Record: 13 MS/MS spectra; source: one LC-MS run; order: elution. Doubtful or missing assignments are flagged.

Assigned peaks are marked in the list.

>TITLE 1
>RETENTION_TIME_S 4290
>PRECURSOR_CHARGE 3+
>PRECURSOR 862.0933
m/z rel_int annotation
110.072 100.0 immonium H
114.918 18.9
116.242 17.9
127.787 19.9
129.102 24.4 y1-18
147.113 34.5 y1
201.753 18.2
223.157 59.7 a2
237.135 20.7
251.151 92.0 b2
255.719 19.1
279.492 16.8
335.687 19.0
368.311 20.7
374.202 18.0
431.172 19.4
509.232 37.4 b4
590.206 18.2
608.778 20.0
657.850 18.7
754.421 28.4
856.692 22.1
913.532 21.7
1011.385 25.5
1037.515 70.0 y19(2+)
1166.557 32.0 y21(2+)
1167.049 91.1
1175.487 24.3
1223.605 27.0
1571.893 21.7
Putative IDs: {"HLEEPGETQNAFLNERNQASAVK via the M+2 peak": 0.60}

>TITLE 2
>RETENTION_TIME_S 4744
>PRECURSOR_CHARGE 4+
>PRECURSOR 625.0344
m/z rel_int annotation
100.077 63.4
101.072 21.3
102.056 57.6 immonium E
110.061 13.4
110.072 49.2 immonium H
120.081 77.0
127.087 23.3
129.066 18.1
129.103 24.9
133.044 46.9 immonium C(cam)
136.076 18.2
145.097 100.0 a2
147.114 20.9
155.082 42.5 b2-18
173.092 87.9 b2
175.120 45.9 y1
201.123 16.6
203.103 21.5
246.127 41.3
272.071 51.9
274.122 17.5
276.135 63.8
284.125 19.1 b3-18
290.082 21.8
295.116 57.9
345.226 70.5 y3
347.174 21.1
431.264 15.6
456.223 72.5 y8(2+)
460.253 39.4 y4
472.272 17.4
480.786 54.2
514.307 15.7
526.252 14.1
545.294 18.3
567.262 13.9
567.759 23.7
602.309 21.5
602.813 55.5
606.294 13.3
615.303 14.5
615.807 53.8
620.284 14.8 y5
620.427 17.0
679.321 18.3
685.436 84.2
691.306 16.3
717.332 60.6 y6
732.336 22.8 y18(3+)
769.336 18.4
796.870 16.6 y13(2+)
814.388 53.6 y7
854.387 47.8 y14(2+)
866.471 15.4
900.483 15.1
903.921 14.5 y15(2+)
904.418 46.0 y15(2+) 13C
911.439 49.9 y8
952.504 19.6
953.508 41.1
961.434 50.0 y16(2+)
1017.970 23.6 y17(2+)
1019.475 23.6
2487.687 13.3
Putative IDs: {"ATEC(+57.02)LDVDEC(+57.02)HRVPPPC(+57.02)DLGR via the M+1 peak": 0.99}

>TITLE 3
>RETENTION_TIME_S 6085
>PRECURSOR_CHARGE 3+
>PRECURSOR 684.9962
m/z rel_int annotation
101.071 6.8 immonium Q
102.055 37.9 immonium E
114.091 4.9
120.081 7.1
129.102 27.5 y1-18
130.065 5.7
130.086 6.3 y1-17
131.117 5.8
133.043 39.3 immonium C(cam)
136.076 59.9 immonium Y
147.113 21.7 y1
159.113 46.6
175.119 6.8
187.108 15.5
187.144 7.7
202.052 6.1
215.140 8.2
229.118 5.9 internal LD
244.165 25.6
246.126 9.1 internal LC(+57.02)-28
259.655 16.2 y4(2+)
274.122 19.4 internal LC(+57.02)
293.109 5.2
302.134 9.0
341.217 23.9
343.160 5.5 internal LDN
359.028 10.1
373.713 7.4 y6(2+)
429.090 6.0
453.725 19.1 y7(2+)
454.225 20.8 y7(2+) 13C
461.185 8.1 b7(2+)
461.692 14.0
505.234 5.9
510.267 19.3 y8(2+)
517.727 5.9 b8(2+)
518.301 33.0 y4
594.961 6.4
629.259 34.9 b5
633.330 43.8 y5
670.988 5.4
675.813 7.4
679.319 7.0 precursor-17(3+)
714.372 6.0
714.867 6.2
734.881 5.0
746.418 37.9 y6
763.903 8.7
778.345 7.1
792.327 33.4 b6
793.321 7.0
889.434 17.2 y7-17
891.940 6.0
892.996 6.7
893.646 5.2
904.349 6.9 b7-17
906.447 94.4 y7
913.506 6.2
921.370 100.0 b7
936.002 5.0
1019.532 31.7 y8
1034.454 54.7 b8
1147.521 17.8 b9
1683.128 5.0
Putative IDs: {"(+43.01)-ADRDQYELLC(+57.02)LDNTRK": 0.50}

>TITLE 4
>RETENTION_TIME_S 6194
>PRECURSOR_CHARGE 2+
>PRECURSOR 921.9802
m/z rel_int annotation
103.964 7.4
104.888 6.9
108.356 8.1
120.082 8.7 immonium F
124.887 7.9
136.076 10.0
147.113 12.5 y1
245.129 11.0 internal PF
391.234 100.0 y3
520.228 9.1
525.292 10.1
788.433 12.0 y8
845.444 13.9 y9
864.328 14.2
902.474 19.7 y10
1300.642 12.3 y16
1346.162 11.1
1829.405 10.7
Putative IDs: {"VLGGGGTGGGGGLGGPGGSVPFK via the M+1 peak": 0.90}

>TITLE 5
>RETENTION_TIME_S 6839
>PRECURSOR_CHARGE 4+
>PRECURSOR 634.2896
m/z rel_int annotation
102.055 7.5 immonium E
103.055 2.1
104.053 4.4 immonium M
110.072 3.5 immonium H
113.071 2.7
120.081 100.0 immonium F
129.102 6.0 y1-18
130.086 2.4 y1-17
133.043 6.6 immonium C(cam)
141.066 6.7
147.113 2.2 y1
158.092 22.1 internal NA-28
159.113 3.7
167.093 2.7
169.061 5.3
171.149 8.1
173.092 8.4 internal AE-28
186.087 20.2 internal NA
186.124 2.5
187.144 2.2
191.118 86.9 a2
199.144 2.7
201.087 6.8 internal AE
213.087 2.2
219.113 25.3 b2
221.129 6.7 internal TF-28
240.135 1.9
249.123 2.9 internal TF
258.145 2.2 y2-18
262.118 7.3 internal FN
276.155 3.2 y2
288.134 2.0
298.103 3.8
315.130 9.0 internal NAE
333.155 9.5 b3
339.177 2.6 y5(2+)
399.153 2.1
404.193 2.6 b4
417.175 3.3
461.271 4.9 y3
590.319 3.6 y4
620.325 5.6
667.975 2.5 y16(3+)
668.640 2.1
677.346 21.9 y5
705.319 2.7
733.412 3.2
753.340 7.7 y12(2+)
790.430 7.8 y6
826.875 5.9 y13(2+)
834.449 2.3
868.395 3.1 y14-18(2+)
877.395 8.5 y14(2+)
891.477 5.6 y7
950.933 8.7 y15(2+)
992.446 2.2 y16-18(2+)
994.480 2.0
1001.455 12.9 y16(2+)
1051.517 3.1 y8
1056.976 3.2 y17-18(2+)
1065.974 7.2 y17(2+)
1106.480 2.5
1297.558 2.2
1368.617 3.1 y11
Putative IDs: {"AFNAETFTFHADMC(+57.02)TLSEK(+57.02)EK": 0.75}

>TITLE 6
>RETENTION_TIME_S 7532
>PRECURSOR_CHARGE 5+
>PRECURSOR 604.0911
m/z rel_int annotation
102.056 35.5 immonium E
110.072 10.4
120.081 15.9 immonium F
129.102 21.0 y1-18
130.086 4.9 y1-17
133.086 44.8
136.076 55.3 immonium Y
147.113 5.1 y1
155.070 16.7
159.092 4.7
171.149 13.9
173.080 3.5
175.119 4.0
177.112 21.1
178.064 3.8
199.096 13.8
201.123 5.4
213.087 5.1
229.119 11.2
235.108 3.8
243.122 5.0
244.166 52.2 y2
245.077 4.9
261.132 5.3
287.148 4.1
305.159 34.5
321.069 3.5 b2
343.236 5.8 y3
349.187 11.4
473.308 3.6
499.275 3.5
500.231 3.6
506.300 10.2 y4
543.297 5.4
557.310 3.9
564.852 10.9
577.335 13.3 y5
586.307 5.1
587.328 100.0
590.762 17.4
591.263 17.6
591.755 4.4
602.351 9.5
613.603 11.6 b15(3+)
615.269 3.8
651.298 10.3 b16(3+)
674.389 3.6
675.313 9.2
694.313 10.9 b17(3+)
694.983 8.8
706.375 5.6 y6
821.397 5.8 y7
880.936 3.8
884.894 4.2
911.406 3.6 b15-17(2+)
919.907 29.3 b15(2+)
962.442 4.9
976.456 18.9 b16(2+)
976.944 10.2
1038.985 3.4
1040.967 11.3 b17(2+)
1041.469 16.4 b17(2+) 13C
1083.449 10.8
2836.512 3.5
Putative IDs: {"C(+57.02)C(+57.02)TESLVNRRPC(+57.02)FSALELDEAYVPK via the M+2 peak": 0.90}

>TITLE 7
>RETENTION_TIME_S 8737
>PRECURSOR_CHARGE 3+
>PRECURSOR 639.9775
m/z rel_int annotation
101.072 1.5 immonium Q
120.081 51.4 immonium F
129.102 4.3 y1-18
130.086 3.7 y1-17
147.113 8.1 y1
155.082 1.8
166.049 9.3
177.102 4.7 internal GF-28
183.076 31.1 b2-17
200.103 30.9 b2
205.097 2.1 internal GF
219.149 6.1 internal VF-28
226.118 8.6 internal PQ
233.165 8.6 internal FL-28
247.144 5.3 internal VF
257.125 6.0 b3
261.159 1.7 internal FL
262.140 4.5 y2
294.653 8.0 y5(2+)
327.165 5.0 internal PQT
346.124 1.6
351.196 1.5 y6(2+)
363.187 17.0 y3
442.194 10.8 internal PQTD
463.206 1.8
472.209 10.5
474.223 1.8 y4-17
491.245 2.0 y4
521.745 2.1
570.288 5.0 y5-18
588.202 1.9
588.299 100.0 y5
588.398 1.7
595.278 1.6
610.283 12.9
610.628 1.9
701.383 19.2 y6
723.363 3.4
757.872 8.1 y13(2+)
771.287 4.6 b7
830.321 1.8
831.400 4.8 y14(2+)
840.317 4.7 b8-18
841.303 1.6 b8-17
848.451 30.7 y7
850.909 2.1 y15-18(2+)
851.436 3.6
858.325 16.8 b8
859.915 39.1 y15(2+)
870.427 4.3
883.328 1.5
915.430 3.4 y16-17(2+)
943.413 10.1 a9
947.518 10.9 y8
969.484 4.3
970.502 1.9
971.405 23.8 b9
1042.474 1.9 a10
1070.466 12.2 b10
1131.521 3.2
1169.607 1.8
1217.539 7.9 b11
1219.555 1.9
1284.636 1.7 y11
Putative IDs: {"AQGFTEDSIVFLPQTDK and a sodium ion in place of a proton (+21.982 Da), position not fixed by the fragments": 0.90}

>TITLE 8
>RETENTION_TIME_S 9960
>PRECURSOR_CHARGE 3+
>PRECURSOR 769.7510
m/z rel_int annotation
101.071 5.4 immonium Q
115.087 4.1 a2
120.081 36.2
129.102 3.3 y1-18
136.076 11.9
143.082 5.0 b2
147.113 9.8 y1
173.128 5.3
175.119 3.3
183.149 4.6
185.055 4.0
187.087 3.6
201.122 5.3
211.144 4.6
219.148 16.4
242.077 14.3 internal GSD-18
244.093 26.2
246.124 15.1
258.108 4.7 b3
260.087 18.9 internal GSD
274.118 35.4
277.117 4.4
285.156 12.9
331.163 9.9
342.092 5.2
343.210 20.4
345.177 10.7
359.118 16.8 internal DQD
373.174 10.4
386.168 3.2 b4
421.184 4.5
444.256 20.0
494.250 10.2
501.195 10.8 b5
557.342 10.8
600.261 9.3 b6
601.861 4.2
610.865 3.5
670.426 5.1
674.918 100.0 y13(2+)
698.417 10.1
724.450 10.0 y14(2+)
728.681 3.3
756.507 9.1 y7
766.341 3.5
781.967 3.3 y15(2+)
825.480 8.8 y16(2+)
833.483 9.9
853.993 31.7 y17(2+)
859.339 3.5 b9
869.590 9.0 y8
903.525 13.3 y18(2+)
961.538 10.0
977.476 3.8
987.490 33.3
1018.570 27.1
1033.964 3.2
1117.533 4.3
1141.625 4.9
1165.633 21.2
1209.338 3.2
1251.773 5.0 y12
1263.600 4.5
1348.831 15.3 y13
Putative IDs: {"AADQDVGSDVPPEGVLGALLRVK via the M+1 peak": 0.99}

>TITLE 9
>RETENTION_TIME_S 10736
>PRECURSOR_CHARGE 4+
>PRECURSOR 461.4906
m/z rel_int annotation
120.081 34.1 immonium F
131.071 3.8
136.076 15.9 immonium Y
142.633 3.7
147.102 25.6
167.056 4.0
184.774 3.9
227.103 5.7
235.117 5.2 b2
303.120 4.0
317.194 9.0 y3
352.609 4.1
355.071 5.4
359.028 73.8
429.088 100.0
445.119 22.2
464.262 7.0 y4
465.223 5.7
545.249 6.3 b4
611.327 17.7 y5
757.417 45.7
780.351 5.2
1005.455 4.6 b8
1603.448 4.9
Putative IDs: {"HPYFYAPELLFFAAR via the M+1 peak": 0.90}

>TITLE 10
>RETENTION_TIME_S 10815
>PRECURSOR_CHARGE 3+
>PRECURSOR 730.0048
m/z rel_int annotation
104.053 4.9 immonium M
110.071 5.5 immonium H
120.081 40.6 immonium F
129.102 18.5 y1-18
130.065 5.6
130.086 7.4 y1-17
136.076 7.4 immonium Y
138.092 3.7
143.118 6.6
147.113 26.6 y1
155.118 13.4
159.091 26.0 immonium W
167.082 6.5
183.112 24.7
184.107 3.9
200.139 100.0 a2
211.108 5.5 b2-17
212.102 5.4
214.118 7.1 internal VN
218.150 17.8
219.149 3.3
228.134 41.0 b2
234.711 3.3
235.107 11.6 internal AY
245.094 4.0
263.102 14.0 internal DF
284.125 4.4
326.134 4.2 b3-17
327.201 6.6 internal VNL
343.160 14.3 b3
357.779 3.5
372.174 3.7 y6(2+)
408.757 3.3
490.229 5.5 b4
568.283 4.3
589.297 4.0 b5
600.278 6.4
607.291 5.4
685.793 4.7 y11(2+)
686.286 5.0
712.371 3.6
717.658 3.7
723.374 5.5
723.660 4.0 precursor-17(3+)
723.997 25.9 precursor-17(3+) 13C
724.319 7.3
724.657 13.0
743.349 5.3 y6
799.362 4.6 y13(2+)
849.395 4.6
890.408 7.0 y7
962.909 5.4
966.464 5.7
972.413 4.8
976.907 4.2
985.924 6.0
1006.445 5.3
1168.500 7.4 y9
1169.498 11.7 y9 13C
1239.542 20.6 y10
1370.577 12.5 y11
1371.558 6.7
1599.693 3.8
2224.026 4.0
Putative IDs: {"NLDFVNLMAYDFHGSWEK via the M+2 peak": 0.90, "NLDFVN(+0.98)LMAYDFHGSWEK via the M+1 peak": 0.05}
The 1 Da shift has two readings: isotope or deamidation.

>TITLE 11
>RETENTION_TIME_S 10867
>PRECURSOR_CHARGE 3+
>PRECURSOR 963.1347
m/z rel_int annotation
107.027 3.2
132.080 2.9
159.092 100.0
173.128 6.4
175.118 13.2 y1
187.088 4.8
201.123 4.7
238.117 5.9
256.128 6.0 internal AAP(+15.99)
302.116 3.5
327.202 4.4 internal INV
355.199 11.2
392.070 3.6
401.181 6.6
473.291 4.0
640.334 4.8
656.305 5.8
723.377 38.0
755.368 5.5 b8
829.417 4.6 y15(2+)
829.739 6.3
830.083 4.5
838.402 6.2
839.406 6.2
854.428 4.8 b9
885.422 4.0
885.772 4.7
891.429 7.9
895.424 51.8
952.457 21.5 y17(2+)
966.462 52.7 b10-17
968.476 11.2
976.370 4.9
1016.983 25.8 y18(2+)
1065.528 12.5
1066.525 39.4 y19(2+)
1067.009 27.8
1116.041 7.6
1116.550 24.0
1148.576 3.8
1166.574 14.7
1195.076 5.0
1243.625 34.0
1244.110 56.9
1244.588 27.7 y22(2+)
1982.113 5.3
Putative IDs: {"GQVGGEINVEMDAAP(+15.99)GVDLSRILNEMR via the M+1 peak": 0.35, "GQVGGEINVEMDAAPGVDLSRILNEM(+15.99)R via the M+1 peak": 0.15}
The site of the modification is ambiguous.

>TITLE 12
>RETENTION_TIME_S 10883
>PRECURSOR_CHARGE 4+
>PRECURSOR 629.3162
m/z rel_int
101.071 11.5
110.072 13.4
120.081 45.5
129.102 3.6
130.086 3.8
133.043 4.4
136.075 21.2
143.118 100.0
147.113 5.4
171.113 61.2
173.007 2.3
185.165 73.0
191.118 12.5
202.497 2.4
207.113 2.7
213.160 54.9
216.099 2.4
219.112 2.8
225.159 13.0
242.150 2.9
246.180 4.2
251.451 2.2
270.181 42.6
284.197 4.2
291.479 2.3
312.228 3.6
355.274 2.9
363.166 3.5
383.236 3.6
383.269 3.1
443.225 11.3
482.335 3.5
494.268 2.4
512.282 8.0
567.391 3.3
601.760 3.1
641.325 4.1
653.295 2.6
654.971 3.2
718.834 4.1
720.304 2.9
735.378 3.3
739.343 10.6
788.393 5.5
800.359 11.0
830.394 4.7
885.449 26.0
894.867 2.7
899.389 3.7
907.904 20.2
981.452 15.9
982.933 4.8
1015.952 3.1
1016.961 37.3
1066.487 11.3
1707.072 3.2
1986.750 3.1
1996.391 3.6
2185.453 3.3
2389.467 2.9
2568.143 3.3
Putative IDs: not identified

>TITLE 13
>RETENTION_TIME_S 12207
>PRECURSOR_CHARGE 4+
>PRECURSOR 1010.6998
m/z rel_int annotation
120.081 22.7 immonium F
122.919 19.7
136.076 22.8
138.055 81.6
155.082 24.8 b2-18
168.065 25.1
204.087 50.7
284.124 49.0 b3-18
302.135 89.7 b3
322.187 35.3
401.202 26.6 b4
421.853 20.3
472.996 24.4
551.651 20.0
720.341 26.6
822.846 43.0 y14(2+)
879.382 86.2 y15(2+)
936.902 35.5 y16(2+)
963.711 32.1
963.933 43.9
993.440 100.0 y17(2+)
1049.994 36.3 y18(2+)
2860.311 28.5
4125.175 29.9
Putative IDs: {"ATEVPVSWESFNNGDC(+57.02)FILDLGNDIHQWC(+57.02)GSNSNR via the M+1 peak": 0.45, "ATEVPVSWESFNN(+0.98)GDC(+57.02)FILDLGNDIHQWC(+57.02)GSNSNR": 0.10}
The 1 Da shift has two readings: isotope or deamidation.

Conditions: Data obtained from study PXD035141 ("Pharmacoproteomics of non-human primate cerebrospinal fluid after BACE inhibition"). Sample organism: Macaca mulatta. The sample: material: cerebrospinal fluid. Proteins were subjected to digestion with trypsin. MS instrument: Q Exactive | fragmentation: HCD.